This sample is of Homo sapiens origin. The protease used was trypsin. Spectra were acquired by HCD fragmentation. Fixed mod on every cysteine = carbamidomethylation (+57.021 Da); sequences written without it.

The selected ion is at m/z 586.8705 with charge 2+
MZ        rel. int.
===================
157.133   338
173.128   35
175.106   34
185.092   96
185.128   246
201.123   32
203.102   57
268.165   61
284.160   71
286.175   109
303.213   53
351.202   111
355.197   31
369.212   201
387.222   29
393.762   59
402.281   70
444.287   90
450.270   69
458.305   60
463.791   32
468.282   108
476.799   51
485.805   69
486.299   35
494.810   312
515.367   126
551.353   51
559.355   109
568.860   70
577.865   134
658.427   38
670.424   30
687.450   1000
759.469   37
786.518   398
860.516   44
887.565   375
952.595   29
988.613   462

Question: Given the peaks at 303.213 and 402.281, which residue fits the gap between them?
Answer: Difference 99.068, in line with valine (V) (residue mass 99.068).

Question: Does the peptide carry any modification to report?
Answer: Negative.

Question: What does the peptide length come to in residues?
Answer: It contains 11 residues.

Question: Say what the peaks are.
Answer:
* 303.213 = y2
* 402.281 = y3
* 515.367 = y4
* 687.450 = y6
* 786.518 = y7
* 393.762 = y7²⁺
* 887.565 = y8
* 444.287 = y8²⁺
* 988.613 = y9
* 494.810 = y9²⁺
* 551.353 = y10²⁺
* 185.128 = b2
* 286.175 = b3
* 387.222 = b4
* 670.424 = y6-NH3
* 485.805 = y9-H2O²⁺
* 268.165 = b3-H2O
* 369.212 = b4-H2O
* 468.282 = b5-H2O
* 157.133 = a2
* 577.865 = parent-H2O²⁺
* 173.128 = int(TV-CO)
* 175.106 = int(TT-CO)
* 185.092 = int(TT-H2O)
* 201.123 = int(TV)
* 203.102 = int(TT)

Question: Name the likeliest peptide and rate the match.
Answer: ALTTVTALVRK, 0.99

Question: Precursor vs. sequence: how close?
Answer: Taking 586.8717 as the calculated m/z, the error equals -2.1 ppm.

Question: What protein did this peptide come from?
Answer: Sphingomyelin phosphodiesterase (SMPD1, P17405), residues 297 to 307.